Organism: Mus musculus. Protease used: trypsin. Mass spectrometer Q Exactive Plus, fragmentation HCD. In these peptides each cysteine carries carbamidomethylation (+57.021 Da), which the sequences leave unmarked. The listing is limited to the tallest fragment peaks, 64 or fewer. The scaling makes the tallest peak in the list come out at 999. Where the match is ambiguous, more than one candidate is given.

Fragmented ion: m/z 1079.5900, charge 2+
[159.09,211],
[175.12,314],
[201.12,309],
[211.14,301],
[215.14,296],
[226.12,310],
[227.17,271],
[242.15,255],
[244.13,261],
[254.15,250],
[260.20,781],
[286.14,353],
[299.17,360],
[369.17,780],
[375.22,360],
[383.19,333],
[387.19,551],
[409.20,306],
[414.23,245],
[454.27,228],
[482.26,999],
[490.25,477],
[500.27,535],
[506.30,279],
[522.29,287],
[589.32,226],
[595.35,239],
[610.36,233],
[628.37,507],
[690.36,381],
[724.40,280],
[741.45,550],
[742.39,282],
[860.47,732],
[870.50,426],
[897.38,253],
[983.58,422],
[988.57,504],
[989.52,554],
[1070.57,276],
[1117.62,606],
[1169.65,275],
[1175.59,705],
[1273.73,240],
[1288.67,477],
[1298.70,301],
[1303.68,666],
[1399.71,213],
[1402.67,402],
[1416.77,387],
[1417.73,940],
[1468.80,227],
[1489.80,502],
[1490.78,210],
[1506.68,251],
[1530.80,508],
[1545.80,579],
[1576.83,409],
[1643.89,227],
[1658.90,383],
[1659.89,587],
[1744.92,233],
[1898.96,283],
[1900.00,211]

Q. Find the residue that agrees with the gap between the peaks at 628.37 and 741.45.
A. Subtraction gives 113.08, which matches the residue mass of leucine or isoleucine (L/I) (113.08).

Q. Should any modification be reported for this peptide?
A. The answer is yes: deamidation on N2.

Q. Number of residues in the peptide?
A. Length: 19 residues.

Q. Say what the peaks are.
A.
* 260.20 = y2+ +IK
* 375.22 = y3+ +D
* 490.25 = y4+ +D
* 589.32 = y5+ +V
* 690.36 = y6+ +T
* 860.47 = y8+ +GL
* 989.52 = y9+ +E
* 1175.59 = y10+ +W
* 1288.67 = y11+ +L
* 1417.73 = y12+ +E
* 1530.80 = y13+ +I
* 1643.89 = y14+ +L
* 1744.92 = y15+ +T
* 244.13 = b2+ +KN[+0.9840]
* 414.23 = b4+ +GL
* 628.37 = b6+ +TL
* 741.45 = b7+ +I
* 870.50 = b8+ +E
* 983.58 = b9+ +L
* 1169.65 = b10+ +W
* 1298.70 = b11+ +E
* 1468.80 = b13+ +GL
* 1898.96 = b17+
* 1399.71 = y12-H2O+
* 226.12 = b2-H2O+
* 610.36 = b6-H2O+
* 1070.57 = parent-H2O++
* 201.12 = internal TV
* 215.14 = internal LT
* 227.17 = internal LI
* 286.14 = internal N[+0.9840]GL
* 387.19 = internal N[+0.9840]GLT
* 159.09 = immonium W

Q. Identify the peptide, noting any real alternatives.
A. KN[+0.9840]GLTLIELWEGLTVDDIK
Reliability: 98%